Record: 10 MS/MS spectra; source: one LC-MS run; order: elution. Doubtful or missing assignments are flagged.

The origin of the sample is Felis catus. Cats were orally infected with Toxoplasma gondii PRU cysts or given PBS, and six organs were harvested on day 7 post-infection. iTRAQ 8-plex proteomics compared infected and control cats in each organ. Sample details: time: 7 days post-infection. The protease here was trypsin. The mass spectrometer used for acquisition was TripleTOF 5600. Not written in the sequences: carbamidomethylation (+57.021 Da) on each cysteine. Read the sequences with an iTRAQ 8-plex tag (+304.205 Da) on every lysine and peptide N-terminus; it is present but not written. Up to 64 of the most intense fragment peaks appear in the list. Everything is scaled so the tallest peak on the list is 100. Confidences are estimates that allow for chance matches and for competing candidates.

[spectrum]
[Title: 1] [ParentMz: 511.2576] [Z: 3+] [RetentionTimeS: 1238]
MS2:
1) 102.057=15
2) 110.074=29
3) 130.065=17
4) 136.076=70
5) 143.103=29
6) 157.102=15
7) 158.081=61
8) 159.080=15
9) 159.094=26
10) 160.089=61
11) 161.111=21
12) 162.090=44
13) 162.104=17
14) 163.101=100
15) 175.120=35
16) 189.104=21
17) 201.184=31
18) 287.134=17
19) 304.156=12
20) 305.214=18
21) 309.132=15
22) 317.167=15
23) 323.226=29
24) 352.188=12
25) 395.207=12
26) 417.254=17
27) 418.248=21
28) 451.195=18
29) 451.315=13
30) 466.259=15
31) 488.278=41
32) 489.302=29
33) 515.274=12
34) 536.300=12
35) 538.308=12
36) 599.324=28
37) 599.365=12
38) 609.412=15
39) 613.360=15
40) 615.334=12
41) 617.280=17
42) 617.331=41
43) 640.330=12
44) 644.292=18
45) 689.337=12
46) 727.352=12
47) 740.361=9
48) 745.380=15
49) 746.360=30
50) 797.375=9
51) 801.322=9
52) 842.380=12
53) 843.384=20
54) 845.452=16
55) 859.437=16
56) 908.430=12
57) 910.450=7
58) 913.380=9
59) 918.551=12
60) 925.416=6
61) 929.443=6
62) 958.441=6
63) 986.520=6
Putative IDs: unidentified

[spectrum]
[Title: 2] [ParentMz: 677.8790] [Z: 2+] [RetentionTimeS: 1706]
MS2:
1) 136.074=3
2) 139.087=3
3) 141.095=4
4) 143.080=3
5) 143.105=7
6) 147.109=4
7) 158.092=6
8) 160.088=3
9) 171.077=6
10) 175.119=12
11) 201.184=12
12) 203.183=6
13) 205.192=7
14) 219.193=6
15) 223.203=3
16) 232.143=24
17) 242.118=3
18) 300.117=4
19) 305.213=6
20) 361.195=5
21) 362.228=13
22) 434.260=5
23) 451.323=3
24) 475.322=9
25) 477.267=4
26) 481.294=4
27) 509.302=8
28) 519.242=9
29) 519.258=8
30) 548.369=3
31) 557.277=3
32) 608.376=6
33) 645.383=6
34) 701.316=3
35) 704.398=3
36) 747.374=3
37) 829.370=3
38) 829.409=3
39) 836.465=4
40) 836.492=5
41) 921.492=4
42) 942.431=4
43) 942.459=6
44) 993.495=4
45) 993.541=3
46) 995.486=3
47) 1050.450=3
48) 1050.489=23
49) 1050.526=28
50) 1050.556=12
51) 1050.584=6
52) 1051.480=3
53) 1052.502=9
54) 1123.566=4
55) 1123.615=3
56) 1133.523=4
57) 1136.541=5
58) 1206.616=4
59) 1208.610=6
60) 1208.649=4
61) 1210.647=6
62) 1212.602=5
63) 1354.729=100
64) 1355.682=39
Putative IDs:
1. GFNSRSNLR (prob. 50%)
Fragment assignments: [(158.09, "y1-NH3"), (175.12, "y1"), (305.21, "tag ion"), (362.23, "b1"), (477.27, "b6 2+"), (509.30, "b2"), (645.38, "y5"), (993.54, "y8"), (1050.53, "b7-NH3")]

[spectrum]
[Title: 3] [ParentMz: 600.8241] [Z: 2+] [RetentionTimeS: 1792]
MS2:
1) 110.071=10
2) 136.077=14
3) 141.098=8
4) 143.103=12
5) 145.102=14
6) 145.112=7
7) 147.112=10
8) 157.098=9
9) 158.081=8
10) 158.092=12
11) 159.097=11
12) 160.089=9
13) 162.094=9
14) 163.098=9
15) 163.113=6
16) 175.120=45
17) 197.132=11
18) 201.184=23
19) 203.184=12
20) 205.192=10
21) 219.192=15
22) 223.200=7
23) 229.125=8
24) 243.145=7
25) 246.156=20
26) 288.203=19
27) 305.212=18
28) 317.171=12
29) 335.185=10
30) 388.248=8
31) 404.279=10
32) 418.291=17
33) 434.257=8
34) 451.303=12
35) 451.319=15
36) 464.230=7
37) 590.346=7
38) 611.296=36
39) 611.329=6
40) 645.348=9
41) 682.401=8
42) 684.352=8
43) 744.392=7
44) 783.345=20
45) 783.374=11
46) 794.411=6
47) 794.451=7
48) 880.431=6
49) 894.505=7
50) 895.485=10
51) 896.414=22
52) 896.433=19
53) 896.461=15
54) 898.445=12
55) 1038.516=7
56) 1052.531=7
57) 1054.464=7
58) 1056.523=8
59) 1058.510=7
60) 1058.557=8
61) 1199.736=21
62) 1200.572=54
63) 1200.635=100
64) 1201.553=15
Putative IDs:
1. IGDFGMTR (prob. 40%)
Fragment assignments: [(158.09, "y1-NH3"), (175.12, "y1"), (305.21, "tag ion"), (418.29, "b1"), (464.23, "y4"), (590.35, "b3"), (611.30, "y5"), (783.35, "y7"), (1200.64, "precursor")]

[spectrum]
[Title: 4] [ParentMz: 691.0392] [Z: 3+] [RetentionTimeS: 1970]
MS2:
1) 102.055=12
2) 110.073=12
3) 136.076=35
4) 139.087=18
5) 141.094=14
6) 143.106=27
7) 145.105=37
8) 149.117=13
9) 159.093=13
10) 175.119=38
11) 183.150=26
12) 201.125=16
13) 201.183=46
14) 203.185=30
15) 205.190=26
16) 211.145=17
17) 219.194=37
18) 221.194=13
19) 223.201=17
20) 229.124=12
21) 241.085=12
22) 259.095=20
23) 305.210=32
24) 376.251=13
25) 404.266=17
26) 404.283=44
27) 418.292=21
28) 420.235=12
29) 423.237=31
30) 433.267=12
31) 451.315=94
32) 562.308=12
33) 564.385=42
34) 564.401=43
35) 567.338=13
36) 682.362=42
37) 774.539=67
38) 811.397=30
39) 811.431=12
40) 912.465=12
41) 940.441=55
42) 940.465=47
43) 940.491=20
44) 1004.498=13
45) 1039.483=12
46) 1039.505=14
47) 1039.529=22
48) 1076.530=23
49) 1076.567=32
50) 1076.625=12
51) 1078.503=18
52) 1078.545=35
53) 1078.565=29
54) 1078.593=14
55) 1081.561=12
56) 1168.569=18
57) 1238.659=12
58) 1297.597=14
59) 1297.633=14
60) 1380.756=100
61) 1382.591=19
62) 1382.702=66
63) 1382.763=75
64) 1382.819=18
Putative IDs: not identified

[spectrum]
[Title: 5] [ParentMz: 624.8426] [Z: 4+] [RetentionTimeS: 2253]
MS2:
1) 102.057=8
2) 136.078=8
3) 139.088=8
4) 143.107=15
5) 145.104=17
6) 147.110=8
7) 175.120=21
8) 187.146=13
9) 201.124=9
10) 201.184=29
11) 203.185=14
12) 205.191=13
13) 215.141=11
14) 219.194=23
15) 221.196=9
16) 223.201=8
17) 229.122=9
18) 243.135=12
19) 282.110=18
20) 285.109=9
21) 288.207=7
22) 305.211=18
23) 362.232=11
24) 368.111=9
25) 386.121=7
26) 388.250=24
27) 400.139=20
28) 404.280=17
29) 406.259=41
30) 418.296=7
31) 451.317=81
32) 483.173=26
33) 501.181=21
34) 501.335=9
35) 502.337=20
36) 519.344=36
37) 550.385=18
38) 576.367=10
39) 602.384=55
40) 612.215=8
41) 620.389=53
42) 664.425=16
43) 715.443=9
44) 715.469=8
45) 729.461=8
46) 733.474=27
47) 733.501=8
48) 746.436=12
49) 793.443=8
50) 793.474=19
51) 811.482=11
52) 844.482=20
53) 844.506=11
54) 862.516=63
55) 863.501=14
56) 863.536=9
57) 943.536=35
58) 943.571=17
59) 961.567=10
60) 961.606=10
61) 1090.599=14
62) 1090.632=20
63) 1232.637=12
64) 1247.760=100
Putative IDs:
1. TLTLANGDRIPM(+15.99)APNCK (prob. 75%)
Fragment assignments: [(305.21, "tag ion"), (406.26, "b1"), (451.32, "y1"), (501.34, "b2-H2O"), (519.34, "b2"), (602.38, "b3-H2O"), (620.39, "b3"), (715.47, "b4-H2O"), (733.47, "b4"), (1090.60, "b8")]
Likely also present: VDLNTLLR [z=2] - y1 175.12, y4 502.34, y6 729.46, b4 746.44, y7 844.48

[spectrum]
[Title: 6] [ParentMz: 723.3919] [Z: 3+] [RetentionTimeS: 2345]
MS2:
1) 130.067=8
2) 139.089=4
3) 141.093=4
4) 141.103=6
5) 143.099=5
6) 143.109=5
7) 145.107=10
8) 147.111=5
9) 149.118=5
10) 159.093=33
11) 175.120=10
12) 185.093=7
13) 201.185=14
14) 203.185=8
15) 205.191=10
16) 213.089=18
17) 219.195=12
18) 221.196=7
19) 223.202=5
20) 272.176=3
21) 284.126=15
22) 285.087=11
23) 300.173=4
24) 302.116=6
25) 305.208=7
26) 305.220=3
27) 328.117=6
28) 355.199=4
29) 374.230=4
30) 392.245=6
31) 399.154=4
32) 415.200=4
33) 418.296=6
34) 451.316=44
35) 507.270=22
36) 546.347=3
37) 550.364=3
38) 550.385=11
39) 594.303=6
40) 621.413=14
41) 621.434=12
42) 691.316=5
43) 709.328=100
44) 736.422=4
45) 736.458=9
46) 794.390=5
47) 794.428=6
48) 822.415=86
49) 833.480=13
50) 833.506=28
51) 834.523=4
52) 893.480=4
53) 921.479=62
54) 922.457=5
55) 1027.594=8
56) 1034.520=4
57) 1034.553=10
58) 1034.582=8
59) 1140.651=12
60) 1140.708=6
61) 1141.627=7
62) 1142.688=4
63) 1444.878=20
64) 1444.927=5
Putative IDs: no peptide assigned

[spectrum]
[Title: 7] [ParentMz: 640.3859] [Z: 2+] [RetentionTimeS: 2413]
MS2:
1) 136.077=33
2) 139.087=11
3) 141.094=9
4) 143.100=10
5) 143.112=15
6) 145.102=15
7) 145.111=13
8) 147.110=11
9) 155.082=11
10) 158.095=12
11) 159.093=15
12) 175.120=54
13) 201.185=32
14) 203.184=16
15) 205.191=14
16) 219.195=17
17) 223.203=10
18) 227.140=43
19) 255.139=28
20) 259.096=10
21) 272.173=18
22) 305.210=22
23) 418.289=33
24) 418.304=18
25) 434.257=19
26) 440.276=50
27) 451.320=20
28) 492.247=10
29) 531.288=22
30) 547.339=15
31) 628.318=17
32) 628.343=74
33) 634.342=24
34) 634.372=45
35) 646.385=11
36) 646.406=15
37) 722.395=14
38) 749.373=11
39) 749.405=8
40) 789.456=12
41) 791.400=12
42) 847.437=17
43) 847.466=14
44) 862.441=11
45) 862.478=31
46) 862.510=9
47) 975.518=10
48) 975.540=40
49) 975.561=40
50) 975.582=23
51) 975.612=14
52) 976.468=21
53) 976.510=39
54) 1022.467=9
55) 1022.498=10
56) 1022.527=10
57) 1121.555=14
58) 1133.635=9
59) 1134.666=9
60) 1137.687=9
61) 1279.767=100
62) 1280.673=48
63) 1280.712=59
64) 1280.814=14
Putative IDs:
1. ILDVGFVGR (prob. 55%)
Fragment assignments: [(158.10, "y1-NH3"), (175.12, "y1"), (418.29, "b1"), (634.37, "y6"), (646.41, "b3"), (749.41, "y7"), (862.48, "y8"), (1279.77, "precursor")]

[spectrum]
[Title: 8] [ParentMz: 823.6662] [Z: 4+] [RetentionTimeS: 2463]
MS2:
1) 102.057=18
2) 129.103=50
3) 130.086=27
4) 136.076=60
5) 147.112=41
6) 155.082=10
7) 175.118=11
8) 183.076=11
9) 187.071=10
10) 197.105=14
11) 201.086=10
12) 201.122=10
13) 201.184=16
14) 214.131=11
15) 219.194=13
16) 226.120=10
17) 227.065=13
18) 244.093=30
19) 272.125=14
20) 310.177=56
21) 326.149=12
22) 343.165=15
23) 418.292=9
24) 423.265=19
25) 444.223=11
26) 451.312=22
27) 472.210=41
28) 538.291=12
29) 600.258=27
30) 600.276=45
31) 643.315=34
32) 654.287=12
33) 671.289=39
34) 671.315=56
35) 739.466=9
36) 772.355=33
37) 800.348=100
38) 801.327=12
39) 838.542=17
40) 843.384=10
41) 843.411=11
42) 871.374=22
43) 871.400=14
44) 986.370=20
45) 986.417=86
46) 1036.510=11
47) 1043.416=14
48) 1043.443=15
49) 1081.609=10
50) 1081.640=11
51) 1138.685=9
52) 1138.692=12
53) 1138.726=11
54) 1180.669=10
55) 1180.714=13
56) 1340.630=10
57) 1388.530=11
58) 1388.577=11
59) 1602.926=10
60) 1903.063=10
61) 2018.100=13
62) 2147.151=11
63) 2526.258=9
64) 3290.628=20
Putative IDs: unidentified

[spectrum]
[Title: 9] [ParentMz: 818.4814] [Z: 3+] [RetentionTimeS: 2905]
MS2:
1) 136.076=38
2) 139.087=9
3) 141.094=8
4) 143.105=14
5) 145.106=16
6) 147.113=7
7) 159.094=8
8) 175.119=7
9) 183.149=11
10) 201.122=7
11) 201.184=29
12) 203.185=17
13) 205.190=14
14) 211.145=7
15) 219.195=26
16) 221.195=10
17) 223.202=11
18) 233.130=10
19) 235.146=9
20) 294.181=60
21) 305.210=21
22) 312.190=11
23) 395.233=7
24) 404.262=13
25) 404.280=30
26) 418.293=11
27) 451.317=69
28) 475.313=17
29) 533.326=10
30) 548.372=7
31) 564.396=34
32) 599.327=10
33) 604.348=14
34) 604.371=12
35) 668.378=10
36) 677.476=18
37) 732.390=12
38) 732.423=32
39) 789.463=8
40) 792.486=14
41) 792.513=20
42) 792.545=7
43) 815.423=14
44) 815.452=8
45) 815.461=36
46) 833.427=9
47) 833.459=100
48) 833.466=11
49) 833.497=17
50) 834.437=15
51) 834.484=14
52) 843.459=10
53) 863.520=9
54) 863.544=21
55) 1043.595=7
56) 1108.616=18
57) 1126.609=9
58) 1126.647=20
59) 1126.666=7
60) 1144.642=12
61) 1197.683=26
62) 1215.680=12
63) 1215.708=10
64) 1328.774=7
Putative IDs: unidentified

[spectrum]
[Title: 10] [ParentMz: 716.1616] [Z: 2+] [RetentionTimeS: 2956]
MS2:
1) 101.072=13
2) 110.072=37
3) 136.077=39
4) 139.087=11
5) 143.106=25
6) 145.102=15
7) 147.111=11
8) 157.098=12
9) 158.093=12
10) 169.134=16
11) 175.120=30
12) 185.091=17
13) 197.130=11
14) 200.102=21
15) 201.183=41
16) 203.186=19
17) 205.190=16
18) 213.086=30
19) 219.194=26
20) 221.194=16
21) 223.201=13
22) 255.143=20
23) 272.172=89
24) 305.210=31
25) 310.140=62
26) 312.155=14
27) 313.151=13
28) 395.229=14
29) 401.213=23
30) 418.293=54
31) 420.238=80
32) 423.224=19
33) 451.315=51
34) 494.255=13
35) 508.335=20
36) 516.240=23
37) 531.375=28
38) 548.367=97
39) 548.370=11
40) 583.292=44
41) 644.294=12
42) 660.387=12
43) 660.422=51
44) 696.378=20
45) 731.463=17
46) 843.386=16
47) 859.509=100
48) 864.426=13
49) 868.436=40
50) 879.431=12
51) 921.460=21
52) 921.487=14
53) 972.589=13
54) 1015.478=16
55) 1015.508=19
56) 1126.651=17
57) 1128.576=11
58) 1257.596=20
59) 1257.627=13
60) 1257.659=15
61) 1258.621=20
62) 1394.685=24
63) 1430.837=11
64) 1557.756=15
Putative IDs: no reliable match